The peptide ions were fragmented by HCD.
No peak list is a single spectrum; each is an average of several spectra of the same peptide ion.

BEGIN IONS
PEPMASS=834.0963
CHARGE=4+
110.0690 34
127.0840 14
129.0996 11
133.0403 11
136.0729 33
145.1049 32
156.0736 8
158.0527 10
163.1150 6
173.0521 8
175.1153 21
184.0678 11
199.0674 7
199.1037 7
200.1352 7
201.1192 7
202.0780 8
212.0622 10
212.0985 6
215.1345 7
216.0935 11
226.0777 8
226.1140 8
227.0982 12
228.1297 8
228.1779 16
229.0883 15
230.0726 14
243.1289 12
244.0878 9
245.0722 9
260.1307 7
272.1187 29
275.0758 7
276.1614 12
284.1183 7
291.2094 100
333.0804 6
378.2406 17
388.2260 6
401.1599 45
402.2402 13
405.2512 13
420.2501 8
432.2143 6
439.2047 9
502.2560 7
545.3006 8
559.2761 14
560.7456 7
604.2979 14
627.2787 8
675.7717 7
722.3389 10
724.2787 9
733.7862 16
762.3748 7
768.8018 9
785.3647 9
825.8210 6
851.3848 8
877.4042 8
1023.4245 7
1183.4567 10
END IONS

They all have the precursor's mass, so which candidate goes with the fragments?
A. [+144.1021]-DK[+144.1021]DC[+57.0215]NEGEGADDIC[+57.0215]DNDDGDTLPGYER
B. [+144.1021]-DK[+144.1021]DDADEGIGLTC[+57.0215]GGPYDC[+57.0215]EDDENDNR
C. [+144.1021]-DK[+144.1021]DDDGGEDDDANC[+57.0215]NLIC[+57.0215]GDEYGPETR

[+144.1021]-DK[+144.1021]DDDGGEDDDANC[+57.0215]NLIC[+57.0215]GDEYGPETR, choice C. Series b and y, matched ions: 3 for A, 3 for B and 16 for C.

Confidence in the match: 99%
Fragment assignments:
133.04 → Imm-C(cam)
136.07 → Imm-Y
145.10 → cleaved tag
175.12 → y1
226.08 → int(GGE-18)
230.07 → int(DGG)
244.09 → int(GGE)
260.13 → b1
276.16 → y2
284.12 → int(GPE)
333.08 → int(C[+57.0215]GD)
439.20 → b5(2+)
502.26 → y4
559.28 → y5
560.75 → b8(2+)
675.77 → b10(2+)
722.34 → y6
724.28 → b11-18(2+)
762.37 → b4
768.80 → b12(2+)
825.82 → b13(2+)
851.38 → y7
877.40 → b5
1023.42 → y9
1183.46 → y10